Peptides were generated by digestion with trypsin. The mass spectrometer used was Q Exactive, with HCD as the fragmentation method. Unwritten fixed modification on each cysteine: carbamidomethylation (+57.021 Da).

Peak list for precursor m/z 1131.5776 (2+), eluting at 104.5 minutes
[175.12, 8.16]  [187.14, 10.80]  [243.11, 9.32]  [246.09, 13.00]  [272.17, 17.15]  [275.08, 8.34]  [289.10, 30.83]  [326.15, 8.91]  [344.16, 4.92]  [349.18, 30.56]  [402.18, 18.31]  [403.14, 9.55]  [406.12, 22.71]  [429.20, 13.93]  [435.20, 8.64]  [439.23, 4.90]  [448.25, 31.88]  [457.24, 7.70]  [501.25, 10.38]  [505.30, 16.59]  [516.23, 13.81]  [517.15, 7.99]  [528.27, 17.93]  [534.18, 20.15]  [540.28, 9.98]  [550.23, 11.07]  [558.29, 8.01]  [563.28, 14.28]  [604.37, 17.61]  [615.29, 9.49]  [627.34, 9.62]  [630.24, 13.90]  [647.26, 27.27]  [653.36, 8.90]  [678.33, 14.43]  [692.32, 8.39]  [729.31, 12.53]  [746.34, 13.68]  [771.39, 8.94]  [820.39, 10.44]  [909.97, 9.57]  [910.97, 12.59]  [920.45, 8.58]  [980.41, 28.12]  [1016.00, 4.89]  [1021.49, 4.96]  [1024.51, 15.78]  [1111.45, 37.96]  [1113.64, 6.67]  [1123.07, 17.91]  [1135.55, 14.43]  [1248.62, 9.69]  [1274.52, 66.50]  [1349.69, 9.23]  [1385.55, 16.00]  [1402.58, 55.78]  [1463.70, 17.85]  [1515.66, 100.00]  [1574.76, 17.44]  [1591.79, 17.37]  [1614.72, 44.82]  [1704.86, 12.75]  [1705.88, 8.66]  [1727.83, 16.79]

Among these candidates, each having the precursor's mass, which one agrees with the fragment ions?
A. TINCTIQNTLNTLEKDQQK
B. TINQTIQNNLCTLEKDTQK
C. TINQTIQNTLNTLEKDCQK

TINQTIQNTLNTLEKDCQK, labeled C.

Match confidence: 0.99
Explained peaks: a2 (187.14); int. NQT-H2O (326.15); int. NQT (344.16); y3 (435.20); b4-H2O (439.23); b4 (457.24); b5-H2O (540.28); y4 (550.23); b5 (558.29); b6-H2O (653.36); y5 (678.33); y7 (920.45); y17-NH3²⁺ (1016.00); y8 (1021.49); y17²⁺ (1024.51); prec-NH3²⁺ (1123.07); y9 (1135.55); y10 (1248.62); y11 (1349.69); y12 (1463.70); y13-NH3 (1574.76); y13 (1591.79); y14 (1704.86)